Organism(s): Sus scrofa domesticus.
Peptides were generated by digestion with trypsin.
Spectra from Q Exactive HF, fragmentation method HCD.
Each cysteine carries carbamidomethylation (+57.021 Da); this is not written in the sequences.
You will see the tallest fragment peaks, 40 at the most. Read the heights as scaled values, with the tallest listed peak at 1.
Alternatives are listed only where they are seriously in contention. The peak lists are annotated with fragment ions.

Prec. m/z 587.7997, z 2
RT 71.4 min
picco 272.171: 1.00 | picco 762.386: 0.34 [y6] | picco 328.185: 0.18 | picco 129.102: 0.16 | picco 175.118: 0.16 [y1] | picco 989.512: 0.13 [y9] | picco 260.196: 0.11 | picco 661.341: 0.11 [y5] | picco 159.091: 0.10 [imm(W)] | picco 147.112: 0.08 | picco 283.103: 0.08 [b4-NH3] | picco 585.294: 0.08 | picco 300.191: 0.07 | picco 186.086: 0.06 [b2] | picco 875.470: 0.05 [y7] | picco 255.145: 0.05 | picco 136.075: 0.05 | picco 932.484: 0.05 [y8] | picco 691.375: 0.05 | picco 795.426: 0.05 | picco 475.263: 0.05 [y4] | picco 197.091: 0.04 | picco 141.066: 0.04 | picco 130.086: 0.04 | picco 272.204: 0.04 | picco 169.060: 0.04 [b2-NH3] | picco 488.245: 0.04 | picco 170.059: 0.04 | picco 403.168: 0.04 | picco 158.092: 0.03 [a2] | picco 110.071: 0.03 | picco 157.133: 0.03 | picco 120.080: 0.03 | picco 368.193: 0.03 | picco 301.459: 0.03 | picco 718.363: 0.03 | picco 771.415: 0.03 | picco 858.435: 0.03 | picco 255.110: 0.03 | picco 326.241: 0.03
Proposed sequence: ANGGITWNSVR
Estimated probability: 99%
Modified residues: none; Calculated monoisotopic mass: 1173.5891 Da; Share of listed intensity explained: 32%; Bonds covered: 7 of 10; Observed mass: 1173.585 Da; Order not fixed by the main ion series: A1-N2, N8-V10